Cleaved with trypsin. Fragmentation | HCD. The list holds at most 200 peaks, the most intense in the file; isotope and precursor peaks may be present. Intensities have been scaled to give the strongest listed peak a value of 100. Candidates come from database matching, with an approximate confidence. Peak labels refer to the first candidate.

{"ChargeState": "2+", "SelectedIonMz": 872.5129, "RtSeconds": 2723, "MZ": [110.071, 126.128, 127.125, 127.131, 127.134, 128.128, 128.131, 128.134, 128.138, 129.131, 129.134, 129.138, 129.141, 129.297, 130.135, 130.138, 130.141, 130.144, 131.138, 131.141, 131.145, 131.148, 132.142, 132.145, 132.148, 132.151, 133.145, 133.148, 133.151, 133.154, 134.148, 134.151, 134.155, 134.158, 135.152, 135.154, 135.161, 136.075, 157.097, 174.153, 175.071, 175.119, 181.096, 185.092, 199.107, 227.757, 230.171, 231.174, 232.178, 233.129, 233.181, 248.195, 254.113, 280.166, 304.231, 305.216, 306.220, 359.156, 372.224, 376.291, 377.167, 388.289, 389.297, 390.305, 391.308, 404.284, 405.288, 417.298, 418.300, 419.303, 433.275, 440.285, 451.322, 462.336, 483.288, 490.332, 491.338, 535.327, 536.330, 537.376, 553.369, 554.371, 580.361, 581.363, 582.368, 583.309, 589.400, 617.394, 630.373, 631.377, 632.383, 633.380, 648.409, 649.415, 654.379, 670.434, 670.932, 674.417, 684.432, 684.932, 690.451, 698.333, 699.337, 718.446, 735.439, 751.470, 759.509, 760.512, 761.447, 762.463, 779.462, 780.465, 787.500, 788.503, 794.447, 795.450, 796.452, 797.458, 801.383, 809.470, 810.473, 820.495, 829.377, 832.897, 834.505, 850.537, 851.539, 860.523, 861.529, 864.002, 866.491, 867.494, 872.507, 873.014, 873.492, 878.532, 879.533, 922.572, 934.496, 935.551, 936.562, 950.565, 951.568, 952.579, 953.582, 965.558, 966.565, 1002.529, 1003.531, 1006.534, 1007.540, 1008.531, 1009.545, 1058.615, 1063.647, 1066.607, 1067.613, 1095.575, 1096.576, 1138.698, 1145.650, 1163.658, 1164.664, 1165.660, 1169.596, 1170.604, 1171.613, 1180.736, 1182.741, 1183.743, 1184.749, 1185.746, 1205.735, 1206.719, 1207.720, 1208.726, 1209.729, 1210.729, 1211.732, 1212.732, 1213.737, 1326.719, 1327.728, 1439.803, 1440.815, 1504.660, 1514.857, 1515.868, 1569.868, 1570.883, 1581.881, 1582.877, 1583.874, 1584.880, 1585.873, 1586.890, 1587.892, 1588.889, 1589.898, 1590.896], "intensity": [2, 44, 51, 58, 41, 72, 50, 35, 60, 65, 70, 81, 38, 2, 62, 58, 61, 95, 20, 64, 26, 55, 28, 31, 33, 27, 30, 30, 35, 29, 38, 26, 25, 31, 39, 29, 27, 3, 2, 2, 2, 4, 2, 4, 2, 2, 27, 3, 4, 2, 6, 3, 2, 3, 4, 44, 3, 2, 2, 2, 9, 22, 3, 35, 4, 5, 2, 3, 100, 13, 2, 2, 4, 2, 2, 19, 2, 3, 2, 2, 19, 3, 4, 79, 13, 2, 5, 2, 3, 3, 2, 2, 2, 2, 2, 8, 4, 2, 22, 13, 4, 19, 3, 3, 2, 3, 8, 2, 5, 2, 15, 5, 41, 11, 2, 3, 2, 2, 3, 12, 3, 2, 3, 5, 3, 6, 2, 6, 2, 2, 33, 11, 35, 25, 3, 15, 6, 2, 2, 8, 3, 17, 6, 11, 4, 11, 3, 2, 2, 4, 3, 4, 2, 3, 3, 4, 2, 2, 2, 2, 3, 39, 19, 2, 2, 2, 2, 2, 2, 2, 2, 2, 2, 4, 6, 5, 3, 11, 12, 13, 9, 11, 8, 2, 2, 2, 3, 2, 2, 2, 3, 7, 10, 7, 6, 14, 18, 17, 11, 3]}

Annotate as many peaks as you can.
{"377.167": "y4", "809.470": "y5 +K[TMTpro]", "866.491": "y6 +G", "965.558": "y7 +V", "483.288": "y7++", "1066.607": "y8 +T", "1163.658": "y9 +P", "1326.719": "y10 +Y", "418.300": "b1 +[TMTpro]-L", "581.363": "b2 +Y", "779.462": "b4 +PT", "878.532": "b5 +V", "935.551": "b6 +G", "684.432": "b7++ +K[TMTpro]", "175.071": "y2-H2O", "359.156": "y4-H2O", "1145.650": "y9-H2O", "761.447": "b4-H2O", "860.523": "b5-H2O", "390.305": "a1", "553.369": "a2", "751.470": "a4", "850.537": "a5", "864.002": "precursor-NH3++", "872.507": "precursor++", "157.097": "internal VG", "181.096": "internal PT-H2O", "185.092": "internal PS", "199.107": "internal PT", "462.336": "internal GK[TMTpro]-CO", "490.332": "internal GK[TMTpro]", "589.400": "internal VGK[TMTpro]", "617.394": "internal K[TMTpro]PS", "674.417": "internal GK[TMTpro]PS", "690.451": "internal TVGK[TMTpro]", "787.500": "internal PTVGK[TMTpro]", "136.075": "immonium Y", "305.216": "cleaved tag", "126.128": "reporter ion", "127.125": "reporter ion", "127.131": "reporter ion", "127.134": "reporter ion", "128.128": "reporter ion", "128.131": "reporter ion", "128.134": "reporter ion", "128.138": "reporter ion", "129.131": "reporter ion", "129.134": "reporter ion", "129.138": "reporter ion", "129.141": "reporter ion", "130.135": "reporter ion", "130.138": "reporter ion", "130.141": "reporter ion", "130.144": "reporter ion", "131.138": "reporter ion", "131.141": "reporter ion", "131.145": "reporter ion", "131.148": "reporter ion", "132.142": "reporter ion", "132.145": "reporter ion", "132.148": "reporter ion", "132.151": "reporter ion", "133.145": "reporter ion", "133.148": "reporter ion", "133.151": "reporter ion", "133.154": "reporter ion", "134.148": "reporter ion", "134.151": "reporter ion", "134.155": "reporter ion", "134.158": "reporter ion", "135.152": "reporter ion", "135.154": "reporter ion", "135.161": "reporter ion", "306.220": "cleaved tag iso1", "391.308": "a1 iso1", "419.303": "b1 iso1", "491.338": "internal GK[TMTpro] iso1", "554.371": "a2 iso1", "582.368": "b2 iso1", "684.932": "b7++ iso1", "780.465": "b4 iso1", "788.503": "internal PTVGK[TMTpro] iso1", "810.473": "y5 iso1", "851.539": "a5 iso1", "861.529": "b5-H2O iso1", "867.494": "y6 iso1", "873.014": "precursor++ iso1", "879.533": "b5 iso1", "936.562": "b6 iso1", "966.565": "y7 iso1", "1067.613": "y8 iso1", "1164.664": "y9 iso1", "1165.660": "y9 iso2", "1327.728": "y10 iso1"}

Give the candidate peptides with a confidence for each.
[TMTpro]-LYPTVGK[TMTpro]PSSS
How sure: 0.99

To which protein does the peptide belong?
Mitochondrial fission process protein 1 (MTFP1, Q9UDX5), residues 156 to 166.

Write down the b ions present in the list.
b1, b2, b4, b5, b6 and b7.

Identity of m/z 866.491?
The peak at m/z 866.491 is assigned to y6, which represents the last 6 residues (GKPSSS), charge 1+.

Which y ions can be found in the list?
y4, y5, y6, y7, y8, y9 and y10.